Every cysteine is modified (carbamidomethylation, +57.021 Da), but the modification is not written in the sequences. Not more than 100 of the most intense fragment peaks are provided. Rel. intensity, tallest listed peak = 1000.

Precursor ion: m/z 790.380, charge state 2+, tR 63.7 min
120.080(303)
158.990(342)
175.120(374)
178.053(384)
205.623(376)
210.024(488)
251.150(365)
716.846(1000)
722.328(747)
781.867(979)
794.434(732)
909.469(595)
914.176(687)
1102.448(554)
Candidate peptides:
#1 FNNTGHDYEITLR	90%
Modified residues: none; Theoretical neutral mass: 1578.7427 Da; Matched intensity: 50%; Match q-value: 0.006; Protein: Probable replication factor A 73 kDa subunit (rpa-1, Q19537); Residues: 307-319; Protein's organism: Caenorhabditis elegans; Precursor neutral mass: 1578.745 Da
Fragment ions: {"716.846": "y12 2+", "781.867": "p-NH3 2+", "794.434": "y6", "909.469": "y7", "175.120": "y1", "120.080": "immonium F"}

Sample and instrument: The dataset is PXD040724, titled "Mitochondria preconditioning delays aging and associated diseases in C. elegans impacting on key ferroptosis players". Taxon: Caenorhabditis elegans. Sample conditions: material: whole worms; extract: tryptic digest of worm lysate. The peptides result from digestion with trypsin. Instrument for these spectra: Q Exactive.